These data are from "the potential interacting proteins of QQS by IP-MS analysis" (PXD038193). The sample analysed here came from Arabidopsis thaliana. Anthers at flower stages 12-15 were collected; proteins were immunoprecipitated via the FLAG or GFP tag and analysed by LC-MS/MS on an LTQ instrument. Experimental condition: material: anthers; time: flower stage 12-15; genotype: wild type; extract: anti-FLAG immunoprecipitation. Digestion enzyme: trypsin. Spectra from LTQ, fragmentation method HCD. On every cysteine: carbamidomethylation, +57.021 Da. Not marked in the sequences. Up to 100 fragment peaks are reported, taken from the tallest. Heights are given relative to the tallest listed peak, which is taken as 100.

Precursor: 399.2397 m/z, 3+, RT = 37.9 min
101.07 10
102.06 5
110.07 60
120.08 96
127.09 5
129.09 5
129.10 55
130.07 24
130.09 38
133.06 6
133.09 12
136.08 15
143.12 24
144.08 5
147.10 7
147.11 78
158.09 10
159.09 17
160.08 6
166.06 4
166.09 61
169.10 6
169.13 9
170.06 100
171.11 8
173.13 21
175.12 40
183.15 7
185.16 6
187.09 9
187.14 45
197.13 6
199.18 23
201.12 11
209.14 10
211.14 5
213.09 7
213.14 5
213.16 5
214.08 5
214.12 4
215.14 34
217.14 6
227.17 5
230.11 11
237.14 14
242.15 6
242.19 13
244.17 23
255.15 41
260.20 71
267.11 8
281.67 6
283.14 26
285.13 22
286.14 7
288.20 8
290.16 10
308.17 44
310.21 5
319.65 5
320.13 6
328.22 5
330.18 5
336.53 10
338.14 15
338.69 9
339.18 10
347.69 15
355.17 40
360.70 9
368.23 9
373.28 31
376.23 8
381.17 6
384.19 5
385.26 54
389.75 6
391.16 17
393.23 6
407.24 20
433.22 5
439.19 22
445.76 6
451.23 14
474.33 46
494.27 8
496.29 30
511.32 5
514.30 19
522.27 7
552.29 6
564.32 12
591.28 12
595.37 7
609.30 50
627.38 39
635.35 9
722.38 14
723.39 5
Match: GIHVSDLTILK (high, 99%)
Molecular formula: C54H94N14O16 | Mass error: +0.0 ppm | Protein: Ubiquitin-conjugating enzyme family protein (At1g51730, Q9C8I1) | Protein's organism: Arabidopsis thaliana
Peak identities: 110.07: immonium H, 129.10: y1-H2O, 130.09: y1-NH3, 143.12: a2, 147.11: y1, 171.11: b2, 187.14: y3++, 242.19: y2-H2O, 260.20: y2, 290.16: b3-H2O, 308.17: b3, 310.21: internal-LTI-H2O, 328.22: internal-LTI, 373.28: y3, 393.23: parent-H2O+++, 407.24: b4, 439.19: internal-HVSD, 474.33: y4, 494.27: b5, 591.28: b6-H2O, 609.30: b6, 722.38: b7